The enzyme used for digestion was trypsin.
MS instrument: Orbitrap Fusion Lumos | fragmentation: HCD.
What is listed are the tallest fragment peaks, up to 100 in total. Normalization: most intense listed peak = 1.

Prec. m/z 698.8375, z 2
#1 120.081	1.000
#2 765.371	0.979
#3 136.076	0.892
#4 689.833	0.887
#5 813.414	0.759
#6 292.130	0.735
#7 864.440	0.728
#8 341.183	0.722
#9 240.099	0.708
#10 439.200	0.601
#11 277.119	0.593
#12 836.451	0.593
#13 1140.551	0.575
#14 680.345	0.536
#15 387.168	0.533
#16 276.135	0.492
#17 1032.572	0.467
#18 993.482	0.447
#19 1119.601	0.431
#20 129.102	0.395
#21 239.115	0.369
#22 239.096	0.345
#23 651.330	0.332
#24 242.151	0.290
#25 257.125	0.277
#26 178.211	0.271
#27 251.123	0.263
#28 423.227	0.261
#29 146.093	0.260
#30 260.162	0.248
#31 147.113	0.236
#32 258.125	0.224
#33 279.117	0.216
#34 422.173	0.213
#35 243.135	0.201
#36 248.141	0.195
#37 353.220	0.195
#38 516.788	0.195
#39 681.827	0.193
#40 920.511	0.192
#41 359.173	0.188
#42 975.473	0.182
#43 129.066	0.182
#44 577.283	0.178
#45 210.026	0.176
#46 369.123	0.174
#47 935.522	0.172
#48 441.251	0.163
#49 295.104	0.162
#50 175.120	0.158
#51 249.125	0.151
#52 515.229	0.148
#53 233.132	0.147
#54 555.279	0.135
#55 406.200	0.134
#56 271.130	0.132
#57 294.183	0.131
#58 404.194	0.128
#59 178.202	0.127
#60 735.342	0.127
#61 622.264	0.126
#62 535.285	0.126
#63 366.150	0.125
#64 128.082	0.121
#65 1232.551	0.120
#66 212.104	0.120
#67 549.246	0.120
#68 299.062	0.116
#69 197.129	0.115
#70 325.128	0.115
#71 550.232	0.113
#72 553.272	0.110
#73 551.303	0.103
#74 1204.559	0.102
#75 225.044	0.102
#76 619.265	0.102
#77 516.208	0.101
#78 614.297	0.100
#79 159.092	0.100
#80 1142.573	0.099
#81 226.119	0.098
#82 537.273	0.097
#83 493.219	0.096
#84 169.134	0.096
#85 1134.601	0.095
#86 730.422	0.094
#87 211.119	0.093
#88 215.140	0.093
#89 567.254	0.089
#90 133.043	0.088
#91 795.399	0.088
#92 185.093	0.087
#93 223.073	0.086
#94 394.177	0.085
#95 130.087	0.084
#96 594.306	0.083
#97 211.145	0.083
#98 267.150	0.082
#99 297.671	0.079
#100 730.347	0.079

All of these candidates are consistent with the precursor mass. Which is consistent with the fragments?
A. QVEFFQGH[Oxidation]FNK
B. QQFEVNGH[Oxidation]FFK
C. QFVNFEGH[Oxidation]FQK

B; QQFEVNGH[Oxidation]FFK. Matching b and y ions: 1 for A, 11 for B and 3 for C.

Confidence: fairly confident
Peak annotations:
mz,ion
120.081,imm(F)
129.102,y1-H2O
130.087,y1-NH3
147.113,y1
239.115,b2-H2O
240.099,b2-NH3
257.125,b2
294.183,y2
325.128,internal-NGH[Oxidation]
387.168,b3-NH3
404.194,b3
441.251,y3
515.229,b4-H2O
516.208,b4-NH3
577.283,y4-NH3
594.306,y4
614.297,b5-H2O
651.330,y5
689.833,precursor-H2O²⁺
765.371,y6
864.440,y7
975.473,y8-H2O
993.482,y8
1140.551,y9
1232.551,b10-H2O